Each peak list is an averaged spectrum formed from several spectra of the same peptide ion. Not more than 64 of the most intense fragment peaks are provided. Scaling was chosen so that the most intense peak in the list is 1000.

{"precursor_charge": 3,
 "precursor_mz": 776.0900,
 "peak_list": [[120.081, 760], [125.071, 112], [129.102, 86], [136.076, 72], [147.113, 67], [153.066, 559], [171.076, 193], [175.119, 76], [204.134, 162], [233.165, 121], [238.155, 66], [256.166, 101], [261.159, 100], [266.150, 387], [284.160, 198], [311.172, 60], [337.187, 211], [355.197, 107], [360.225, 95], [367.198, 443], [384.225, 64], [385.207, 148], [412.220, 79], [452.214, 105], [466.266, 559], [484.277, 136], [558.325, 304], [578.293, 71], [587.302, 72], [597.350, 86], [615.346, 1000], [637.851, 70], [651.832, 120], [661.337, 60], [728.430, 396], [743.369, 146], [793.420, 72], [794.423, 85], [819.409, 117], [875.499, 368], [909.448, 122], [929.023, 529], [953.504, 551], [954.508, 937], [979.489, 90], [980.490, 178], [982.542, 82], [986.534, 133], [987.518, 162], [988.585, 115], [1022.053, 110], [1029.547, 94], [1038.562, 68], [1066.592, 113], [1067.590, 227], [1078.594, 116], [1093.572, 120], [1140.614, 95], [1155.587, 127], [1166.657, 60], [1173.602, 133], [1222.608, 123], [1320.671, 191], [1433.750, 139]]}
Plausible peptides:
- [+42.0106]-AGLADPNRPIGSFLFLGPTGVGK 0.99
Share of listed intensity explained: 57%
Organism: Escherichia coli
Matched peaks: {"120.081": "F immonium", "129.102": "y1-H2O", "147.113": "y1", "153.066": "b2-H2O", "171.076": "b2", "204.134": "y2", "233.165": "int. FL-CO", "256.166": "a3", "261.159": "int. FL", "266.150": "b3-H2O", "284.160": "b3", "337.187": "b4-H2O", "355.197": "b4", "360.225": "y4", "412.220": "int. PTGVG", "452.214": "b5-H2O", "558.325": "y6", "587.302": "b12-H2O++", "615.346": "y7", "661.337": "b13-NH3++", "728.430": "y8", "819.409": "b8-H2O", "875.499": "y9", "929.023": "y18++", "986.534": "y19++", "988.585": "y10", "1022.053": "y20++", "1029.547": "b10-H2O", "1078.594": "y21++", "1173.602": "b12-H2O", "1320.671": "b13-H2O", "1433.750": "b14-H2O"}

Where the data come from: The sample analysed here came from Escherichia coli. The technique used to fragment the peptides was HCD.